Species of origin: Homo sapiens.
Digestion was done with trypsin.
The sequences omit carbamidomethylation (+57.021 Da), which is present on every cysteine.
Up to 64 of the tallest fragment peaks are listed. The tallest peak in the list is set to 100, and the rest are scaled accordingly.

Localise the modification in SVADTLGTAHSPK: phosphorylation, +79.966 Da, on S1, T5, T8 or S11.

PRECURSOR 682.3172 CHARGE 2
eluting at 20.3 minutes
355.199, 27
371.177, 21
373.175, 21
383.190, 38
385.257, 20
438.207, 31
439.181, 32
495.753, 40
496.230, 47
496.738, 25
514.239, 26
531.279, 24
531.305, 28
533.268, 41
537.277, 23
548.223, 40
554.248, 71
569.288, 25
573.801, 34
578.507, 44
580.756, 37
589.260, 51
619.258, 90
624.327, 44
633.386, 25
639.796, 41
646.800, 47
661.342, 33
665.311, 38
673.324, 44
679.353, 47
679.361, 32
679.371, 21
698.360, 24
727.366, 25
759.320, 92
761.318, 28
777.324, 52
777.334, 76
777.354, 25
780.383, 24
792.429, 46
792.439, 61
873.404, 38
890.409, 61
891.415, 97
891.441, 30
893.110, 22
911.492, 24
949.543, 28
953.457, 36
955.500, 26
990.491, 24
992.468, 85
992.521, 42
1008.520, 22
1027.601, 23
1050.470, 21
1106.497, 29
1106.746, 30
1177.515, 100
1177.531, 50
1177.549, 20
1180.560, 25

S11 fits y4+ at 548.223, y5+ at 619.258 and b10+ at 953.457; the alternative, T8, fails to. It is S11, and not T5, that fits y5+ at 619.258, y7+ at 777.334 and y8+ at 890.409. The signal assigned to y5+ at 619.258, y7+ at 777.334 and y8+ at 890.409 is compatible with S11 and not with S1. The modification resides on S11; written in full, SVADTLGTAHS(ph)PK.

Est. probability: 99%
Peak annotations: b4+ at 373.18; y9++ at 496.23; y4+ at 548.22; b6-H2O+ at 569.29; y11-NH3++ at 580.76; y11++ at 589.26; y5+ at 619.26; prec-H2O++ at 673.32; y7-H3PO4+ at 679.35; b8-H2O+ at 727.37; y7-H2O+ at 759.32; y7+ at 777.33; y8-H3PO4+ at 792.44; y8-NH3+ at 873.40; y8+ at 890.41; b10+ at 953.46; y10-H3PO4+ at 1008.52; y10+ at 1106.50; y11+ at 1177.53